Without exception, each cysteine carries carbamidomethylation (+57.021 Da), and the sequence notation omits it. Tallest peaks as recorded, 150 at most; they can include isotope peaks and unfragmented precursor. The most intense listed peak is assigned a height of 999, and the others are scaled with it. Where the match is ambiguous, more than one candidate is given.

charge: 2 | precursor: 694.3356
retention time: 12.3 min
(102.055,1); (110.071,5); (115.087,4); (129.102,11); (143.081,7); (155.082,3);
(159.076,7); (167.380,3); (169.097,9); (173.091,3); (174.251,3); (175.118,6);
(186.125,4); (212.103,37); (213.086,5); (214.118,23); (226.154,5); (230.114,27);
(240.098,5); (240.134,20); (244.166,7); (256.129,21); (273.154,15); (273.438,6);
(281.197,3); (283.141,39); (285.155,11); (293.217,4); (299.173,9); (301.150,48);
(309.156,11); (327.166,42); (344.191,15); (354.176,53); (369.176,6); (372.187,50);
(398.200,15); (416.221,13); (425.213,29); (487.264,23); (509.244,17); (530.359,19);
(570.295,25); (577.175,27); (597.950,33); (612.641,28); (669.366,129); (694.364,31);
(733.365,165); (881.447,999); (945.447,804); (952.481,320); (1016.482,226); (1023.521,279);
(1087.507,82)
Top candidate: ASAAAAPDVM(ox)AGPSR [99%]
Modifications: oxidation on M10
Calculated mass: 1386.6562 Da
Error: +0.3 ppm
Cleavages seen: 9 of 14
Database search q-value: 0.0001
Order not shown by the fragments: A1-S2, P7-D8, V9-M10, G12-S14
Assignments: 115.087 int. AA-28; 143.081 int. AA; 155.082 int. GP; 159.076 b2; 169.097 int. AP; 175.118 y1; 212.103 b3-18; 213.086 int. PD; 214.118 int. AAA; 230.114 b3; 240.134 int. AAP; 273.154 a4; 283.141 b4-18; 285.155 int. AAAA; 301.150 b4; 344.191 a5; 354.176 b5-18; 372.187 b5; 416.221 y4; 425.213 b6-18; 487.264 y5; 570.295 y6-64; 669.366 y7-64; 733.365 y7; 881.447 y9-64; 945.447 y9; 952.481 y10-64; 1016.482 y10; 1023.521 y11-64; 1087.507 y11

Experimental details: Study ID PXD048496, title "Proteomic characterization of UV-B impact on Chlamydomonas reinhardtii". In terms of species, the sample is from Chlamydomonas reinhardtii. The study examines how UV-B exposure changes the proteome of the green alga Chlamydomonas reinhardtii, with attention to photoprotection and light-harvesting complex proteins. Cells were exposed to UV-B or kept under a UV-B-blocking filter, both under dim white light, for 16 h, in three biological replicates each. The sample: material: cells, membrane-enriched pellet; treatment: UV-B; time: 16 h; medium: High Salt Medium. Proteins were cut into peptides with trypsin. The instrument in this experiment was Q Exactive HF.